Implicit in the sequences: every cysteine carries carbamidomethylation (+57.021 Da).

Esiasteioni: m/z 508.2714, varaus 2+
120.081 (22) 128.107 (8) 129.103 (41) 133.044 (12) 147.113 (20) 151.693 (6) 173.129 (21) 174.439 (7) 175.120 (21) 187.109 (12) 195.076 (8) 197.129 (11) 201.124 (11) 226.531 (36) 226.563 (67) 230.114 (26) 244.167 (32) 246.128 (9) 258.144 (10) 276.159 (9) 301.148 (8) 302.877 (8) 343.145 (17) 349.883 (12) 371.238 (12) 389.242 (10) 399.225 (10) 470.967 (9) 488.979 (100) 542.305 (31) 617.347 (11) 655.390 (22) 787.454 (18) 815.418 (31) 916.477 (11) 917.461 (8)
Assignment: VTCLGNPVR (99%)
Modifications: only the fixed ones; Theoretical neutral mass: 1014.5280 Da; Precursor error: +0.2 ppm; Intensity explained: 27%; Bonds covered: 6 of 8; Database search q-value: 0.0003; Measured neutral mass: 1014.528 Da; Residues whose order the peaks leave open: G5-N6, P7-V8
Ions assigned:
y7+ 815.418
y5+ 542.305
y6+ 655.390
a2+ 173.129
y1+ 175.120
b3-H2O+ 343.145
y3+ 371.238
imm(C(cam)) 133.044
y8+ 916.477
b2+ 201.124

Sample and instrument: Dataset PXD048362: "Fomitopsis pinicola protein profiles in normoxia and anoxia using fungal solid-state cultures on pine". The material is from Fomitopsis pinicola. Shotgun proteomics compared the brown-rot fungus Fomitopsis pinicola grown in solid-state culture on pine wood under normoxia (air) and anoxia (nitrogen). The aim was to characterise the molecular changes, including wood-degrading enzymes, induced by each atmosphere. Proteins run briefly into SDS-PAGE, excised as a single band, trypsin digested; peptides analysed by LC-MS/MS on an Orbitrap (Q-Exactive HF / Exploris 480). Peptides were generated by digestion with trypsin. Mass spectrometer: Orbitrap Exploris 480.